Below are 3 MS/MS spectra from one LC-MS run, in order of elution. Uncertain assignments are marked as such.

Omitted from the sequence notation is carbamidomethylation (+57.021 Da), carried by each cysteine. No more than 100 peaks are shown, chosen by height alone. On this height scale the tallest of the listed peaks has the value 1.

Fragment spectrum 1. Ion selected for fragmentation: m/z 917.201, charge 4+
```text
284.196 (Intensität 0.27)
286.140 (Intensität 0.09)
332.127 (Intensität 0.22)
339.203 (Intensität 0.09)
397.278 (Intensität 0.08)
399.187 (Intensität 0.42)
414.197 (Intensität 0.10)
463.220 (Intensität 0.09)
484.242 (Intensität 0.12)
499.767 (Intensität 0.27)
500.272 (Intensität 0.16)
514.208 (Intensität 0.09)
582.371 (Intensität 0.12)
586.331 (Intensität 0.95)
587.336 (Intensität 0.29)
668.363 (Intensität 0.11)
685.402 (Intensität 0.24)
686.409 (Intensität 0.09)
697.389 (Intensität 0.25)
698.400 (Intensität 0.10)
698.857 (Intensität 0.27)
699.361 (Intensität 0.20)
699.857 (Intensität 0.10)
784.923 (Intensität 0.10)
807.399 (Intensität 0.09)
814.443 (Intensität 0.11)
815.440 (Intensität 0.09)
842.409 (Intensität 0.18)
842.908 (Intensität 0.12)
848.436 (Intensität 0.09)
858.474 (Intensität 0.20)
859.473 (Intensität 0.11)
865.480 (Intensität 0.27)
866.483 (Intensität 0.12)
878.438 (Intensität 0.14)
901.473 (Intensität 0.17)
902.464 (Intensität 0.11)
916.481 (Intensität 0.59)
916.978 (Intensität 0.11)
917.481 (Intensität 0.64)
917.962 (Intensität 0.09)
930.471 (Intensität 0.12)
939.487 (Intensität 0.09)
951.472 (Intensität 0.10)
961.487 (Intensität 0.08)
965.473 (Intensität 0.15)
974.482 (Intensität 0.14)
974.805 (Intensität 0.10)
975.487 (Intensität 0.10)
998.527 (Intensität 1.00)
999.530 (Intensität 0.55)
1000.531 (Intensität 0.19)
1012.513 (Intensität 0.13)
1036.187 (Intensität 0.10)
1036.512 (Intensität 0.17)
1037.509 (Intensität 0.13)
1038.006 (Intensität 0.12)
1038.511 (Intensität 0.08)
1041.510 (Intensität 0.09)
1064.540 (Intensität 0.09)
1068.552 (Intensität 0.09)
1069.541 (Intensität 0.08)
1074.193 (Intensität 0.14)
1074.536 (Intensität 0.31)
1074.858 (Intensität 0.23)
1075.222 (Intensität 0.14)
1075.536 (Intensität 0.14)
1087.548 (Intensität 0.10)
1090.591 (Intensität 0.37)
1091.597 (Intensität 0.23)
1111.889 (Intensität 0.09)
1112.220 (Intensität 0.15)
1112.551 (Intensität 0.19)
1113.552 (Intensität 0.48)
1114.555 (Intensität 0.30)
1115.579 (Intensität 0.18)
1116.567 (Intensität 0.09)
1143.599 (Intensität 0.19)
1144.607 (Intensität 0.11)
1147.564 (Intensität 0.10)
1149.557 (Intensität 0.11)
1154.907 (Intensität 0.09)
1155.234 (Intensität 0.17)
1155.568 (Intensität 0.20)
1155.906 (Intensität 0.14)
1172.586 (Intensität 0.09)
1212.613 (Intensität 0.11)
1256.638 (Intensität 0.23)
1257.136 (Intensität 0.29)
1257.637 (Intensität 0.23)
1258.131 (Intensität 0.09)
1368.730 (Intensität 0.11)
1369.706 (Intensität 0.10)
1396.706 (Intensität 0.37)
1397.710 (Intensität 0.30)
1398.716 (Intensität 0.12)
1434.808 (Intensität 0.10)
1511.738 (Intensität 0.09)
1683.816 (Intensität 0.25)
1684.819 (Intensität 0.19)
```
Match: AMELDALANSHPIEVPVGHPGEIDEIFDAISYSK via the M+1 peak
Reliability: favoured, 75%
Also possible: AMELDALAN[+0.9840]SHPIEVPVGHPGEIDEIFDAISYSK [outside chance, 10%]
Either deamidation, or the instrument picked a heavier isotope.
Neutral mass: 3664.775 Da (M+1 peak)
Ion assignments, assuming the first:
- b3, 332.127
- y4, 484.242
- y6, 668.363
- y15^2, 842.409
- y15^2 13C, 842.908
- y8, 930.471
- b27^3, 961.487
- y27^3, 974.482
- b21^2, 1068.552
- y30^3, 1074.193
- y30^3 13C, 1074.536
- y31^3, 1111.889
- y31^3 13C, 1112.220
- y31^3 13C2, 1112.551
- y32^3, 1154.907
- y32^3 13C, 1155.234
- y32^3 13C2, 1155.568
- y32^3 13C3, 1155.906
- y10, 1172.586
- y23^2, 1256.638
- y23^2 13C, 1257.136
- y23^2 13C2, 1257.637
- y23^2 13C3, 1258.131
- y13-18, 1511.738
- y15, 1683.816
- y15 13C, 1684.819

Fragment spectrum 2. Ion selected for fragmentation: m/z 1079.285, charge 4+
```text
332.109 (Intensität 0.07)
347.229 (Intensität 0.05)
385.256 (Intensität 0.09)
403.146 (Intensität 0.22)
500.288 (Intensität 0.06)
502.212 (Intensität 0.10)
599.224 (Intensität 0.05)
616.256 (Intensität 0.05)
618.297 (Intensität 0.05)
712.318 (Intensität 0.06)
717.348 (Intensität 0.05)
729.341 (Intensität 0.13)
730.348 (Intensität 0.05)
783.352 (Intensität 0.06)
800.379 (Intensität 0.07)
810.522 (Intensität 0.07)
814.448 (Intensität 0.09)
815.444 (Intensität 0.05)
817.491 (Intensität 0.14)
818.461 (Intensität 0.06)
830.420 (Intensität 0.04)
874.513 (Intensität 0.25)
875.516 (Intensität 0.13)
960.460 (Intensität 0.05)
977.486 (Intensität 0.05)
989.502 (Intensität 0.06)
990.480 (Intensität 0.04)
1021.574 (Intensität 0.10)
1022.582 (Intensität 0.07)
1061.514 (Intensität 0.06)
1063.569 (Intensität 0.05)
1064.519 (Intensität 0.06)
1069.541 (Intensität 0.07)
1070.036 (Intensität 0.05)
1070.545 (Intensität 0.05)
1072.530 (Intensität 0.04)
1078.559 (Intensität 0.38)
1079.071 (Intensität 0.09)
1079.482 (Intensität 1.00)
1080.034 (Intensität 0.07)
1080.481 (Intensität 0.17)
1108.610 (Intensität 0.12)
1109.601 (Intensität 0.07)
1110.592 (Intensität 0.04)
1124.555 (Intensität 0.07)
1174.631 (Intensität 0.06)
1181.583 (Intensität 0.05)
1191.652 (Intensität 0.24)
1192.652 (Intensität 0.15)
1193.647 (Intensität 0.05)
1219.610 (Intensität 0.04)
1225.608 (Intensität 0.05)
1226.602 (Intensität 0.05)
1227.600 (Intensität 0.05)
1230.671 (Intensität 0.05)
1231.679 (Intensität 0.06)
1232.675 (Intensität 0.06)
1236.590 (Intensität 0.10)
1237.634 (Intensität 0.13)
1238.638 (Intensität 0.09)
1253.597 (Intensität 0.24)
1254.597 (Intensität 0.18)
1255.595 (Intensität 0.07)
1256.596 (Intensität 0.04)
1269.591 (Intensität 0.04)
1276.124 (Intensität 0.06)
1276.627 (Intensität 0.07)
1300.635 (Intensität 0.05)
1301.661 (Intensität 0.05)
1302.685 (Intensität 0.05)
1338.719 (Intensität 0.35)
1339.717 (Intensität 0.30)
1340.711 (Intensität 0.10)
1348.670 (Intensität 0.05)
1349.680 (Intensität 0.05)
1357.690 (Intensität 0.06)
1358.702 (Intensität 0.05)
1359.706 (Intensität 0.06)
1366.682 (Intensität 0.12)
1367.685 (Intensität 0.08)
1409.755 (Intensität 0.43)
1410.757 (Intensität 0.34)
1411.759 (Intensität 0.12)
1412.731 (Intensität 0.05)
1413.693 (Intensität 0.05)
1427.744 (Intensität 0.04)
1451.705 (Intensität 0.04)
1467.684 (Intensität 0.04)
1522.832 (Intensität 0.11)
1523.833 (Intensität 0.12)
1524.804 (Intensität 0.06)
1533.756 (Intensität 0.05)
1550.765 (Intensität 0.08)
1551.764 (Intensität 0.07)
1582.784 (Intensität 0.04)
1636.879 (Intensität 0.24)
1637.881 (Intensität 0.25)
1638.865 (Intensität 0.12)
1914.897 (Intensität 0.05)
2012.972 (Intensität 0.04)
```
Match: QLDRPGYFFEPTVFTDVKDNTFLSQEESFGPIM[+15.9949]IISK via the M+2 peak
Reliability: favoured, 75%
Also possible: QLDRPGYFFEPTVFTDVKDN[+0.9840]TFLSQEESFGPIM[+15.9949]IISK via the M+1 peak [outside chance, 10%]; anything else [outside chance, 15%]
Either deamidation, or the instrument picked a heavier isotope.
Neutral mass: 4313.111 Da (M+2 peak)
Ion assignments, assuming the first:
- y3, 347.229
- b10-18^2, 618.297
- b12-18^2, 717.348
- y7, 817.491
- b7, 830.420
- y8, 874.513
- y8 13C, 875.516
- b8-17, 960.460
- b8, 977.486
- y9, 1021.574
- y9 13C, 1022.582
- y10, 1108.610
- b9, 1124.555
- a10, 1225.608
- a10 13C, 1226.602
- a10 13C2, 1227.600
- b10-17, 1236.590
- y11, 1237.634
- y11 13C, 1238.638
- b10, 1253.597
- b10 13C, 1254.597
- b10 13C2, 1255.595
- b10 13C3, 1256.596
- b22-18^2, 1300.635
- y12-18, 1348.670
- y12-17, 1349.680
- y35^3, 1357.690
- y12, 1366.682
- y12 13C, 1367.685
- b12, 1451.705
- b13-17, 1533.756
- b13, 1550.765
- b13 13C, 1551.764
- b17, 2012.972

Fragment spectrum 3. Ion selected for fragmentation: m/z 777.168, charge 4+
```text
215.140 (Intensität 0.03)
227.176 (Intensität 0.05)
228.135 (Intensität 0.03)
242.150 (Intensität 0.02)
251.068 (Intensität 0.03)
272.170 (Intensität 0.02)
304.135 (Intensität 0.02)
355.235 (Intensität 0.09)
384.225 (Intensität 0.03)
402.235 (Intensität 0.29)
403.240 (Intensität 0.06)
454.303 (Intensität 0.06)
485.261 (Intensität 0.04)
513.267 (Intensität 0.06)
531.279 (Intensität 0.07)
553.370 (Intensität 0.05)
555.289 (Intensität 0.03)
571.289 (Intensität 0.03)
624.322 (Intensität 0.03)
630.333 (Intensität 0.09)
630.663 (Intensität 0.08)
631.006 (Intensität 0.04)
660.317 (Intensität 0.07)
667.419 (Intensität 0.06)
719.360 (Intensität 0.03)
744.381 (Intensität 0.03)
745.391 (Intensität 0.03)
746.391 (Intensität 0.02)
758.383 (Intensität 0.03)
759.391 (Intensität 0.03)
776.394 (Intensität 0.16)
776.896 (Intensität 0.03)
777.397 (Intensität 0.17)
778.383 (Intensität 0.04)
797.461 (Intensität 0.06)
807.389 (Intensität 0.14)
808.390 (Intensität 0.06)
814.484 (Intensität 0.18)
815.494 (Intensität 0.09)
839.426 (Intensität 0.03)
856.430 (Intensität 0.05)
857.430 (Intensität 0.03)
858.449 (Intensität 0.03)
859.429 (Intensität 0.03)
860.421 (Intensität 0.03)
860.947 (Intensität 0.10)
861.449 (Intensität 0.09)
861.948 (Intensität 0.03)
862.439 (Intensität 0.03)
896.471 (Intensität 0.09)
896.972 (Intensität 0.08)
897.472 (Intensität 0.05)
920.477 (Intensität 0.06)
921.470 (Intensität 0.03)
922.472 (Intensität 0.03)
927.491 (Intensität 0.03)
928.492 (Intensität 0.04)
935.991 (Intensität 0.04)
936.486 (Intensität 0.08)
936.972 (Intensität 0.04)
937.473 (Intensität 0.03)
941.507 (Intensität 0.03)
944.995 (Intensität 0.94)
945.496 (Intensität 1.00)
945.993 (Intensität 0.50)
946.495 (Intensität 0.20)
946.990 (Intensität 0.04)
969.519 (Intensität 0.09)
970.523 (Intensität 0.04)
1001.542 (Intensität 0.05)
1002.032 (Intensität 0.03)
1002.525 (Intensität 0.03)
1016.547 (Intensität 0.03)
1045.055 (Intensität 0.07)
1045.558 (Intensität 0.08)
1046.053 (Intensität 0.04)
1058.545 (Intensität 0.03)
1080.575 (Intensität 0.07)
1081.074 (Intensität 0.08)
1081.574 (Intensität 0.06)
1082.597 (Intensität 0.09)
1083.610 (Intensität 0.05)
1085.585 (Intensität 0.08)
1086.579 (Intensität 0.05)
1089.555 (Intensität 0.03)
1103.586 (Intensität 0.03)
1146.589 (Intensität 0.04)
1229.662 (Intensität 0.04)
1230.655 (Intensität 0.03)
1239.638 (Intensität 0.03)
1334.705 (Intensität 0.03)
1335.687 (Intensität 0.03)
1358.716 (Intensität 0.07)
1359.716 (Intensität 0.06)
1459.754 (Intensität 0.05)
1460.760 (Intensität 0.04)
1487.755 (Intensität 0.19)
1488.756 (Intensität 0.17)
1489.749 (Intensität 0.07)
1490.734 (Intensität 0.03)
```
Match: LLQVVNFMASLPATERPFGIIFEEPTGK via the M+1 peak
Reliability: secure, 99%
Also possible: none found
Modified residues: none
Calculated monoisotopic mass: 3103.6416 Da
Neutral mass: 3104.643 Da (M+1 peak)
Residues whose order the peaks leave open: T14-R16, P17-I20, P25-K28
Ion assignments:
- b2, 227.176
- internal QV, 228.135
- internal LQ, 242.150
- b3, 355.235
- y4-18, 384.225
- y4, 402.235
- y4 13C, 403.240
- b4, 454.303
- y5-18, 513.267
- y5, 531.279
- b5, 553.370
- internal PATER, 555.289
- y17^3, 630.333
- y17^3 13C, 630.663
- y6, 660.317
- b6, 667.419
- b7-17, 797.461
- y7, 807.389
- y7 13C, 808.390
- b7, 814.484
- b7 13C, 815.494
- y15^2, 860.947
- y15^2 13C, 861.449
- y15^2 13C2, 861.948
- y16^2, 896.471
- y16^2 13C, 896.972
- y16^2 13C2, 897.472
- y8, 920.477
- b8-17, 928.492
- y17-18^2, 935.991
- y17-17^2, 936.486
- y17^2, 944.995
- y17^2 13C, 945.496
- y17^2 13C2, 945.993
- y17^2 13C3, 946.495
- y18^2, 1001.542
- y19^2, 1045.055
- y19^2 13C, 1045.558
- y19^2 13C2, 1046.053
- y20^2, 1080.575
- y20^2 13C, 1081.074
- y20^2 13C2, 1081.574
- b10-18, 1085.585
- b10-18 13C, 1086.579
- b10, 1103.586
- y12, 1334.705

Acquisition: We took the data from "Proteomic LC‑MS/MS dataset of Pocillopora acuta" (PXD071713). This one is from Pocillopora acuta. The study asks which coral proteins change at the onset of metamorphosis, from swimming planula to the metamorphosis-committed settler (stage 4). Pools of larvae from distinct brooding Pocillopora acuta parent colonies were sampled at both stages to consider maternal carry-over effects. Pools of 10 larvae extracted with TFA and neutralised with Tris, reduced (TCEP), alkylated (chloroacetamide), trypsin-digested and C18-desalted. NanoLC on CSH C18 with a 45 min gradient, Q Exactive HF, positive ESI, Top20 DDA. Recorded for this sample: material: whole larvae (pool of 10); time: stage 4 settler. The proteins had been digested by trypsin. The instrument was Q Exactive HF, and the fragmentation method was HCD.